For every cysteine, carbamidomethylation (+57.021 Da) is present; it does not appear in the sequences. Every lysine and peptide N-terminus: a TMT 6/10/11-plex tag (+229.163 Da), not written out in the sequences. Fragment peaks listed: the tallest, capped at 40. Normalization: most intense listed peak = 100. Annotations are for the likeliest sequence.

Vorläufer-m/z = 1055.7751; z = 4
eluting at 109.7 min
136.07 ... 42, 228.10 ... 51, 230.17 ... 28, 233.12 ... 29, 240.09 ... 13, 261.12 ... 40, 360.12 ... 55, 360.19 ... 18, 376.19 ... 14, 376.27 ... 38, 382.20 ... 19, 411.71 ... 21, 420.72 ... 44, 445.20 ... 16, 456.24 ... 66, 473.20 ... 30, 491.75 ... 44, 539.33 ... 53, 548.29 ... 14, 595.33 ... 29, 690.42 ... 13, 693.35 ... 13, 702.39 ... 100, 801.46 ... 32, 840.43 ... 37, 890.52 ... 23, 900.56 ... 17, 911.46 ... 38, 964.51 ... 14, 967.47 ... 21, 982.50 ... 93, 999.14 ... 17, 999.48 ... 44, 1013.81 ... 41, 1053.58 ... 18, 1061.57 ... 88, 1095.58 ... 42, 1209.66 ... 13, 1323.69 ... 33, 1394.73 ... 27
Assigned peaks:
mz,ion
136.07,imm(Y)
230.17,intact tag
233.12,YP-CO internal
261.12,YP internal
360.12,PM[+15.9949]D internal
360.19,PYV internal
376.19,b5-H2O++
376.27,y1
382.20,PGLN internal
411.71,b6-H2O++
420.72,b6++
456.24,b7++
473.20,PM[+15.9949]DI internal
491.75,b8++
539.33,y2
548.29,b9++
595.33,b3
702.39,y3
801.46,y4
840.43,b6
911.46,b7
964.51,y5
982.50,b8
1061.57,y6
1095.58,b9
1323.69,b11
1394.73,b12
Sequence: HLDSSAAAIIDAPM[+15.9949]DIPGLNLSQQEYYPYVYYK
Est. probability: 90%
Competing matches: none
Calculated monoisotopic mass: 4219.1229 Da
Precursor error: -12.2 ppm
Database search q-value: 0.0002
Neutral mass: 4219.071 Da
Order not shown by the fragments: H1-D3, S4-A6, I10-D11, P13-Y27

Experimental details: Taxon: Mus musculus. Sample conditions: run type: fraction series; material: striatum; mixed conditions: vehicle + L-dopa and sitagliptin + L-dopa; fraction: fraction 05. The peptides result from digestion with trypsin. MS/MS on Orbitrap Exploris 240, fragmentation by HCD.